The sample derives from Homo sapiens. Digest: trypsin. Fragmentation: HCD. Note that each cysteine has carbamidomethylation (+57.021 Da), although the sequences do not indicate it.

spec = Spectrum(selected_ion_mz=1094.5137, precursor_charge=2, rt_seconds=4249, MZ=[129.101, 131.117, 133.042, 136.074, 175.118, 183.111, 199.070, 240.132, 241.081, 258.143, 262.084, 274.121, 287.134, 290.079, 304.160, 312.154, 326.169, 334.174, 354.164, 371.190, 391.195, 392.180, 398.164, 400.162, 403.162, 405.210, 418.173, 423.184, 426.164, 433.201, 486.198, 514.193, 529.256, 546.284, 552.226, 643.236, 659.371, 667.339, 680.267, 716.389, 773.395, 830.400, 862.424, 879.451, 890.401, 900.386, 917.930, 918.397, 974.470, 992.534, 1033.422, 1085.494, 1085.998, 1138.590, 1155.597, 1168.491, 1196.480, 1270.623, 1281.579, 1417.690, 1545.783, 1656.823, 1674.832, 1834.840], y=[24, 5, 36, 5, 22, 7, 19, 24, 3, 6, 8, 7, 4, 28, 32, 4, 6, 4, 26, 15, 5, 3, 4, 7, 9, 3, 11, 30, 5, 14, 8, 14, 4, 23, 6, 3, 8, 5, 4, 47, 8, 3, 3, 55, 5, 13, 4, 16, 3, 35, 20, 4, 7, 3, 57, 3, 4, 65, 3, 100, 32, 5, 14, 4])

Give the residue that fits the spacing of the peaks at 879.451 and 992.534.
The gap comes to 113.083. The residue that fits is leucine or isoleucine (L/I), residue mass 113.084.

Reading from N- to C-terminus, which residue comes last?
R (arginine).

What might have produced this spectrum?
  (pyro)-QELCEKFDYLYGILEER (prob. 0.99)

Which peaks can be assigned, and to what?
| m/z | ion |
|---|---|
| 1417.690 | y11 |
| 1270.623 | y10 |
| 1155.597 | y9 |
| 879.451 | y7 |
| 716.389 | y6 |
| 133.042 | Imm-C(cam) |
| 992.534 | y8 |
| 1545.783 | y12 |
| 304.160 | y2 |
| 290.079 | internal CE |
| 354.164 | b3 |
| 240.132 | internal EK-H2O |
| 546.284 | y4 |
| 175.118 | y1 |
| 1033.422 | b8 |
| 918.397 | b7 |
| 1674.832 | y13 |
| 433.201 | y3 |
| 514.193 | b4 |
| 900.386 | b7-H2O |
| 418.173 | internal CEK |
| 403.162 | internal ELC |
| 773.395 | y12++ |
| 262.084 | internal CE-CO |
| 486.198 | a4 |
| 659.371 | y5 |
| 274.121 | internal LC |
| 400.162 | internal CEK-H2O |
| 1085.998 | p-NH3++ |
| 258.143 | internal EK |
| 326.169 | a3 |
| 391.195 | internal KFD |
| 1656.823 | y13-H2O |
| 136.074 | Imm-Y |
| 890.401 | a7 |
| 426.164 | internal FDY |
| 529.256 | y4-NH3 |
| 1085.494 | p-H2O++ |
| 287.134 | y2-NH3 |
| 334.174 | internal LYG |
| 917.930 | y14++ |
| 1834.840 | y14 |
| 1196.480 | b9 |
| 643.236 | b5 |
| 241.081 | b2 |
| 392.180 | internal DYL |
| 1168.491 | a9 |
| 405.210 | internal EKF |
| 974.470 | y15++ |
| 862.424 | y7-NH3 |

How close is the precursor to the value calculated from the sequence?
The m/z calculates to 1094.5170, so the error is -3.0 ppm.

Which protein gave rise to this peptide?
Tripartite motif-containing protein 55 (TRIM55, Q9BYV6), residues 209 to 225.